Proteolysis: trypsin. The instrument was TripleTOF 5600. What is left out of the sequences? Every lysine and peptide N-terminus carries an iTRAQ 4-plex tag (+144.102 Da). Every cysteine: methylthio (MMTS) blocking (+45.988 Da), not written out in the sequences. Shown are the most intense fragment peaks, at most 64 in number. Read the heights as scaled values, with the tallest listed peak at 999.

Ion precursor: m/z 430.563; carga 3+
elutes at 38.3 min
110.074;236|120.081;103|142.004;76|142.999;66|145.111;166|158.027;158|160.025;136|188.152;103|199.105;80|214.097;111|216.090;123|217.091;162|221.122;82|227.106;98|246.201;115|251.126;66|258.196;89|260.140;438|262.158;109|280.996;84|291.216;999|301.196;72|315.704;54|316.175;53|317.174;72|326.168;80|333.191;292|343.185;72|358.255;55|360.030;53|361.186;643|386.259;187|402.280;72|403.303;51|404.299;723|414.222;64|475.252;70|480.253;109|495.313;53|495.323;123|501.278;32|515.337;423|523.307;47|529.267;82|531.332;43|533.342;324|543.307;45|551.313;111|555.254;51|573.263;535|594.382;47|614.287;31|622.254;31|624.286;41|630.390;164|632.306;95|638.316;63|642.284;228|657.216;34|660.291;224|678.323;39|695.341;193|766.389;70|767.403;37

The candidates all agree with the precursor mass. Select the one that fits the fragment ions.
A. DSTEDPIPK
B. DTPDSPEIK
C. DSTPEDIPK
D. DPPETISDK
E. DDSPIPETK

Pick B, DTPDSPEIK.

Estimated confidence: 99%
Annotation: 145.111 [cleaved tag], 260.140 [b1], 291.216 [y1], 315.704 [y4++], 333.191 [a2], 361.186 [b2], 404.299 [y2], 515.337 [y3-H2O], 533.342 [y3], 555.254 [b4-H2O], 573.263 [b4], 630.390 [y4], 632.306 [a5], 642.284 [b5-H2O], 660.291 [b5]